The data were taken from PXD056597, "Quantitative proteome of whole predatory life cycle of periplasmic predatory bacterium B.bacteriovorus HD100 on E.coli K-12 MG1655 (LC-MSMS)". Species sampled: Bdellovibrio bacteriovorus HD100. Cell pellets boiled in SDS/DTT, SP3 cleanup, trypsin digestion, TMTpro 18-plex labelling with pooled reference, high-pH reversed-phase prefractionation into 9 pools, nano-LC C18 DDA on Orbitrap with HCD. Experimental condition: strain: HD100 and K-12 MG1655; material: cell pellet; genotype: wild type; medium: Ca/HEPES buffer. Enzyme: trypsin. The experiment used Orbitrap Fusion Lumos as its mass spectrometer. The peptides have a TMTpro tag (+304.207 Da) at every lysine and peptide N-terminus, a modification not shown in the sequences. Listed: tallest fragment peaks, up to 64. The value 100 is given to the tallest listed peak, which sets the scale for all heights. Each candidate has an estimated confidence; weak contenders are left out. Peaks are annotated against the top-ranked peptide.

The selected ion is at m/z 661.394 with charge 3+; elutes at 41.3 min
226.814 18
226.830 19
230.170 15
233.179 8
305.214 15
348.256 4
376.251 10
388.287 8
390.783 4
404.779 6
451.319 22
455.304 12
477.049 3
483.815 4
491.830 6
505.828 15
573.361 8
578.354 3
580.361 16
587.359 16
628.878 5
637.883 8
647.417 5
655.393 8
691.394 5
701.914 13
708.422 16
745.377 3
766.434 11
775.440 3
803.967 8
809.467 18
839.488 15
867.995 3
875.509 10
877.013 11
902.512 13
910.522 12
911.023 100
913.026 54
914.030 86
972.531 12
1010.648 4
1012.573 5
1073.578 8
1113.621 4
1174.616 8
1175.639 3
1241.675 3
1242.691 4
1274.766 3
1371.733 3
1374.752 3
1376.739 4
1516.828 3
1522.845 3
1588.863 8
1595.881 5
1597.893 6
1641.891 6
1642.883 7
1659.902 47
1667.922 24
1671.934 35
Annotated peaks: 451.319 -> y(1), 580.361 -> y(2), 708.422 -> y(3), 809.467 -> y(4), 972.531 -> y(5), 1073.578 -> y(6), 1174.616 -> y(7), 803.967 -> y(8)++, 376.251 -> b(1), 404.779 -> b(2)++, 455.304 -> b(3)++, 1010.648 -> b(4), 505.828 -> b(4)++, 587.359 -> b(5)++, 1274.766 -> b(6), 637.883 -> b(6)++, 701.914 -> b(7)++, 766.434 -> b(8)++, 691.394 -> y(3)-NH3, 578.354 -> b(5)-H2O++, 628.878 -> b(6)-H2O++, 348.256 -> a(1), 655.393 -> parent-H2O+++, 305.214 -> intact tag
Top hit: AKTTYTQEK (confidence 99%)
Monoisotopic mass: 1981.1666 Da; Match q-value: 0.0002; Protein's organism: Bdellovibrio bacteriovorus; Residues the ladder does not order: none